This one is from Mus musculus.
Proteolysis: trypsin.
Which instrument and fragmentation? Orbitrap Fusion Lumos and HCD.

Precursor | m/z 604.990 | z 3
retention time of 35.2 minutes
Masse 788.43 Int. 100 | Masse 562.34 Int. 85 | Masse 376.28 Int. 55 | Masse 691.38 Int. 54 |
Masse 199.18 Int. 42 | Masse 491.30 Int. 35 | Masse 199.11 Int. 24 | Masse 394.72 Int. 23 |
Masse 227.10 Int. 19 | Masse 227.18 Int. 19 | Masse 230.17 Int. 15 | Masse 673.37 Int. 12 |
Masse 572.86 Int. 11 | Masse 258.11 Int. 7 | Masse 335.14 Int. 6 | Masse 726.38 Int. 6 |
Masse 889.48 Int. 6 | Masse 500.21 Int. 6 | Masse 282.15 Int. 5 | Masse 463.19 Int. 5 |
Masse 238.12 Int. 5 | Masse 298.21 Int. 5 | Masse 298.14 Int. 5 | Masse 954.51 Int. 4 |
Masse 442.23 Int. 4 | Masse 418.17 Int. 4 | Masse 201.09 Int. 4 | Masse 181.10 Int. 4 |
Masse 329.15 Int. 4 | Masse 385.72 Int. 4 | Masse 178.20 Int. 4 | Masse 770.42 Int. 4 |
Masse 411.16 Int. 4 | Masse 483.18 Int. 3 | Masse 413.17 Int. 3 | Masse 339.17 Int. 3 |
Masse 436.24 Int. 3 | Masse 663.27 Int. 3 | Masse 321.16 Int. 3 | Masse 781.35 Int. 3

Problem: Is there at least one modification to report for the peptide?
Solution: Yes, report a TMT 6/10/11-plex tag on K16.

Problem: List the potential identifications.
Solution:
1. IIAEGANGPTTPEADK[TMT6plex] (99%)

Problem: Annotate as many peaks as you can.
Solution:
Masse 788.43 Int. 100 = y5 | Masse 562.34 Int. 85 = y3 | Masse 376.28 Int. 55 = y1 | Masse 691.38 Int. 54 = y4 |
Masse 199.18 Int. 42 = a2 | Masse 491.30 Int. 35 = y2 | Masse 199.11 Int. 24 = int(PT) | Masse 394.72 Int. 23 = y5²⁺ |
Masse 227.10 Int. 19 = int(PE) | Masse 227.18 Int. 19 = b2 | Masse 230.17 Int. 15 = whole tag | Masse 673.37 Int. 12 = y4-H2O |
Masse 572.86 Int. 11 = n/a | Masse 258.11 Int. 7 = int(AEG) | Masse 335.14 Int. 6 = n/a | Masse 726.38 Int. 6 = b8 |
Masse 889.48 Int. 6 = y6 | Masse 500.21 Int. 6 = n/a | Masse 282.15 Int. 5 = n/a | Masse 463.19 Int. 5 = n/a |
Masse 238.12 Int. 5 = n/a | Masse 298.21 Int. 5 = b3 | Masse 298.14 Int. 5 = int(PEA) | Masse 954.51 Int. 4 = n/a |
Masse 442.23 Int. 4 = n/a | Masse 418.17 Int. 4 = n/a | Masse 201.09 Int. 4 = int(AE) | Masse 181.10 Int. 4 = int(PT-H2O) |
Masse 329.15 Int. 4 = int(AEGA) | Masse 385.72 Int. 4 = y5-H2O²⁺ | Masse 178.20 Int. 4 = n/a | Masse 770.42 Int. 4 = y5-H2O |
Masse 411.16 Int. 4 = n/a | Masse 483.18 Int. 3 = n/a | Masse 413.17 Int. 3 = int(PEAD) | Masse 339.17 Int. 3 = n/a |
Masse 436.24 Int. 3 = y6-H2O²⁺ | Masse 663.27 Int. 3 = n/a | Masse 321.16 Int. 3 = n/a | Masse 781.35 Int. 3 = n/a